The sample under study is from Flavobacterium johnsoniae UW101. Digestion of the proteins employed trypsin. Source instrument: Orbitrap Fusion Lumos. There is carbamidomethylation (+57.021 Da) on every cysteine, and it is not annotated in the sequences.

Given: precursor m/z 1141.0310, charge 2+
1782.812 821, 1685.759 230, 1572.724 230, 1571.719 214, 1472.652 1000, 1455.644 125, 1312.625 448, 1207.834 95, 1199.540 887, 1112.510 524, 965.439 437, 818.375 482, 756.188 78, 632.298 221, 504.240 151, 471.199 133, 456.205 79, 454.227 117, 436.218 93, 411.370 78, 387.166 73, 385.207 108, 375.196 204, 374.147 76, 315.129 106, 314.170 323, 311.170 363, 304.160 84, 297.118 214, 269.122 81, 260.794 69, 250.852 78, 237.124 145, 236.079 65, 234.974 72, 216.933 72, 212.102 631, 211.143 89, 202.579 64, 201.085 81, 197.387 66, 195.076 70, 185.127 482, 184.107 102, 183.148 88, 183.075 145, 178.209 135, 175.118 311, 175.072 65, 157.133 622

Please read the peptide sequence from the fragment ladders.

A neutral mass of 2280.047 Da follows from the precursor at m/z 1141.0310 with charge 2+.

Reading the y ions from the C-terminus, with water plus a proton (19.018) as the start:
y1 175.118: +156.100 = R
y2 304.160: +129.042 = E
y3 375.196: +71.036 = A
y4 504.240: +129.044 = E
y5 632.298: +128.058 = Q
y6 818.375: +186.077 = W
y7 965.439: +147.064 = F
y8 1112.510: +147.071 = F
y9 1199.540: +87.030 = S
y10 1312.625: +113.085 = L/I
y11 1472.652: +160.027 = C(+57.02)
y12 1571.719: +99.067 = V
y13 1685.759: +114.040 = N
y14 1782.812: +97.053 = P
Remaining mass between the last y ion and MH+: 498.24 = a gap that this step does not resolve

Beginning at a proton (1.007), read the b ions from the N-terminus:
b2 185.127: +184.120 = possibly A + L/I
b3 314.170: +129.043 = E
b4 385.207: +71.037 = A

b 385.207 plus y 1782.812 differs from the neutral mass plus two protons by 114.04 = N

Putting the steps together: [184.120]EANPNVCLSFFWQEAER. This is not a full sequence. Read L as L or I.

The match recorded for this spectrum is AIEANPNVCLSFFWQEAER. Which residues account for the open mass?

AI weighs 184.121, for the gap of 184.120.
Calculated mass 2280.063 Da; observed 2280.047 Da.

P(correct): 99%
Annotation: y11 1472.652, y9 1199.540, y14 1782.812, int. NP 212.102, a2 157.133, y8 1112.510, y6 818.375, b2 185.127, y10 1312.625, y7 965.439, int. PNV 311.170, b3 314.170, y1 175.118, y13 1685.759, y12+i 1572.724, y5 632.298, int. EAN-18 297.118, y12 1571.719, y3 375.196, y4 504.240, int. EA-18 183.075, int. PNVC 471.199, y11-17 1455.644, b4 385.207, int. EAN 315.129, int. NP-28 184.107, y2 304.160, int. EA 201.085, int. NVC 374.147